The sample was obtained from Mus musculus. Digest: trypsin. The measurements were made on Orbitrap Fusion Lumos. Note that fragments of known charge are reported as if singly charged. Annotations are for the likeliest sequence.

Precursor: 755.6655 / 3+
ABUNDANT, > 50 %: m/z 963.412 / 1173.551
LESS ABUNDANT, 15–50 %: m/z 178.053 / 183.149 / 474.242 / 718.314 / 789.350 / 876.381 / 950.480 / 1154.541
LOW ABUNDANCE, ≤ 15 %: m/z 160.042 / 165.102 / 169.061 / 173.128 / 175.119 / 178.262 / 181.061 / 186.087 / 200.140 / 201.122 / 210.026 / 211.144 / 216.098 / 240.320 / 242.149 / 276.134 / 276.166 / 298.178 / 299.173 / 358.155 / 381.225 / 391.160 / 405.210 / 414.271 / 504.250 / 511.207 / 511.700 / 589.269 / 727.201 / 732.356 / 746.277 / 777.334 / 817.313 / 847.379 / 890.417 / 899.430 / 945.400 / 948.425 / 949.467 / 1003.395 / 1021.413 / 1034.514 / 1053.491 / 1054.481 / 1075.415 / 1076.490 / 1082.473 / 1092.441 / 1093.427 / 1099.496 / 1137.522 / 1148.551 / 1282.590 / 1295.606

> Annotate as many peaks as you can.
[(175.119, "y1"), (474.242, "y4"), (589.269, "y5"), (718.314, "y6"), (789.350, "y7"), (876.381, "y8"), (963.412, "y9"), (1076.490, "y10"), (1173.551, "y11"), (276.134, "b2"), (391.160, "b3"), (504.250, "b4"), (1021.413, "b9"), (1092.441, "b10"), (945.400, "y9-H2O"), (1003.395, "b9-H2O"), (1075.415, "b10-NH3"), (173.128, "internal LS-CO"), (183.149, "internal PL-CO"), (186.087, "internal GQ"), (201.122, "internal LS"), (211.144, "internal PL"), (298.178, "internal PLS")]

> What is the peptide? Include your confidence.
1. FQDLC(cam)EGNGAPLSSAEDNGQR (99%)

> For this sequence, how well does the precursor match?
Expected m/z 755.6661; deviation -0.8 ppm.

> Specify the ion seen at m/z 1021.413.
The peak at m/z 1021.413 is b9: the first 9 residues (FQDLCEGNG), charge 1+.

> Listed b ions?
b2, b3, b4, b9 and b10.